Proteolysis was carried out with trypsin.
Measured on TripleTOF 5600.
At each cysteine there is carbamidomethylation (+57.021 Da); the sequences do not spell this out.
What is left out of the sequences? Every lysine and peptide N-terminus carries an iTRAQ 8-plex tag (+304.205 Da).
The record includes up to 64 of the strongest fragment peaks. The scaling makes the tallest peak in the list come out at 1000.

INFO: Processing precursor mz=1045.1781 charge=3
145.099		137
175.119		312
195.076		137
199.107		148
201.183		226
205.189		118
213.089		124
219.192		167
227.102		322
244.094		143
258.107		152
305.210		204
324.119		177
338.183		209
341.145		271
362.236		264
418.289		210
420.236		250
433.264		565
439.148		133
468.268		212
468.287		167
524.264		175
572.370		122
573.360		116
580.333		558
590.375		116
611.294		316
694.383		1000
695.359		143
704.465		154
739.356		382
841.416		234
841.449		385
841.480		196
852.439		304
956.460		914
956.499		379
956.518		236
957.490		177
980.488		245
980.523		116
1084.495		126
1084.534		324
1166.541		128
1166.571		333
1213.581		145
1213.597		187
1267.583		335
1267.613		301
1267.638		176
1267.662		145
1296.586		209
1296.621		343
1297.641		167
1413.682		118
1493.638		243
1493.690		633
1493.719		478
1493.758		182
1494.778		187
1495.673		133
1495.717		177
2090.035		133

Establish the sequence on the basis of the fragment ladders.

With a charge of 3+, the precursor at m/z 1045.1781 amounts to 3132.512 Da as a neutral molecule.

y series, C-terminal end first, starting from the mass of water plus a proton (19.018):
y1 175.119: +156.101 = R
y2 338.183: +163.064 = Y
y3 524.264: +186.081 = W
y4 611.294: +87.030 = S
y5 739.356: +128.062 = Q
y6 852.439: +113.083 = L/I
y7 980.488: +128.049 = Q
y 1166.571: +186.083 = tentatively W, or A + D, or E + G, or S + V, order unknown
y 1267.613: +101.042 = T
y 1493.690: +226.077 = tentatively E + P, order unknown
How far from the last y ion to MH+? 1639.83 = a stretch that the mass alone does not identify

Series: b; read from: N-terminus; start: a proton (1.007):
b1 362.236: +361.229 = G with the terminal +304.21
b2 433.264: +71.028 = A
b3 580.333: +147.069 = F
b4 694.383: +114.050 = N
b5 841.449: +147.066 = F
b6 956.460: +115.011 = D
b7 1084.534: +128.074 = Q
b8 1213.581: +129.047 = E
b10 1413.682: +200.101 = tentatively L/I + S, or T + V, order unknown

From b 1413.682, y 1493.690 and the neutral mass: 227.16 = tentatively A + R, order unknown

The steps fix GAFNFDQE[gap 200.101][gap 227.16][gap 226.077]T[gap 186.083]QLQSWYR, where a mass stands for residues that they leave open. Read L as L or I.

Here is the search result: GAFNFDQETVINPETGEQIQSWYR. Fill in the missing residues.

200.101 Da is TV, whose residues add up to 200.116.
227.16 Da is IN, whose residues add up to 227.127.
226.077 Da is PE, whose residues add up to 226.095.
186.083 Da is GE, whose residues add up to 186.064.
The whole peptide comes to 3132.510 Da, against 3132.512 measured.

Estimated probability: 99%
Annotation:
y1+: 175.12
int(PE-CO): 199.11
int(PE): 227.10
int(DQ): 244.09
int(QE): 258.11
tag ion: 305.21
y2+: 338.18
int(NPE): 341.15
b1+: 362.24
b2+: 433.26
y3+: 524.26
b3+: 580.33
y4+: 611.29
b4+: 694.38
y5+: 739.36
b5+: 841.45
y6+: 852.44
b6+: 956.46
y7+: 980.49
b7+: 1084.53
y9+: 1166.57
b8+: 1213.58
y10+: 1267.61
b9-H2O+: 1296.62
b10+: 1413.68
y12+: 1493.69